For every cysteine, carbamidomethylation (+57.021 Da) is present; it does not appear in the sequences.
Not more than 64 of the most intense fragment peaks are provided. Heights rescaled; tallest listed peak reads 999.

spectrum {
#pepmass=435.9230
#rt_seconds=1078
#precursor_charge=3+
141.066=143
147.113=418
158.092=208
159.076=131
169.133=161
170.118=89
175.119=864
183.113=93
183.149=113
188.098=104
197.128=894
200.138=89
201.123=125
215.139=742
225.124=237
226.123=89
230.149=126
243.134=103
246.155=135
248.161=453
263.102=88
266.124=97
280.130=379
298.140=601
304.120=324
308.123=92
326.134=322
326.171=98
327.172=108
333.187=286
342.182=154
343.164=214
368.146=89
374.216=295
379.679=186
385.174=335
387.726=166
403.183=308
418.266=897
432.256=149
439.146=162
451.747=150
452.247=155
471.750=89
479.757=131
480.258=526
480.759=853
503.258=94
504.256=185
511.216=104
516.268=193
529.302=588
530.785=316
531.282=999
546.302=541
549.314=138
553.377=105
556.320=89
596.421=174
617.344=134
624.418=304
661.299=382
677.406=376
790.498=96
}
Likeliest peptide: HQHILFINRK (0.90)
Formula: C60H96N20O13
Calculated mass: 1304.7466 Da
Error: +0.5 ppm
Intensity explained: 10%
Bond coverage: 5 of 9
Measured neutral mass: 1304.747 Da
Peaks accounted for:
  147.113 y1
  677.406 y5
  790.498 y6
  266.124 b2
  403.183 b3
  516.268 b4
  385.174 b3-18

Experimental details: Source species: Bos taurus. Experimental condition: material: anterior pituitary; time: 21 weeks of age. For digestion, trypsin was used. MS2 spectra: HCD, acquired on Q Exactive HF.